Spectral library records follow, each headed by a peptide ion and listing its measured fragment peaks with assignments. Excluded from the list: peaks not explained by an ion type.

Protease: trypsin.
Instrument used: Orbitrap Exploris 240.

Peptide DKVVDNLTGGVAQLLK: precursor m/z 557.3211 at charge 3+
159.077 (rel. int. 77) = int TG,
171.149 (rel. int. 54) = int VV-28,
199.144 (rel. int. 60) = int VV,
200.103 (rel. int. 108) = int AQ,
214.119 (rel. int. 74) = int GGV,
226.119 (rel. int. 145) = b2-18,
230.078 (rel. int. 59) = int DN,
244.129 (rel. int. 159) = b2,
260.198 (rel. int. 113) = y2,
285.156 (rel. int. 73) = int GGVA,
313.187 (rel. int. 123) = int AQL,
325.187 (rel. int. 65) = b3-18,
343.198 (rel. int. 117) = b3,
355.235 (rel. int. 67) = int QLL,
373.282 (rel. int. 148) = y3,
424.256 (rel. int. 47) = b4-18,
428.215 (rel. int. 45) = int VVDN,
442.267 (rel. int. 143) = b4,
443.237 (rel. int. 76) = b8^2+,
484.314 (rel. int. 59) = y4-17,
501.340 (rel. int. 118) = y4,
572.376 (rel. int. 545) = y5,
653.326 (rel. int. 45) = b6-18,
654.309 (rel. int. 535) = b6-17,
671.335 (rel. int. 443) = b6,
671.445 (rel. int. 62) = y6,
728.468 (rel. int. 342) = y7,
767.394 (rel. int. 132) = b7-17,
784.418 (rel. int. 228) = b7,
785.489 (rel. int. 999) = y8,
886.536 (rel. int. 511) = y9,
924.487 (rel. int. 71) = b9-18,
999.518 (rel. int. 46) = b10
Confidence: 99%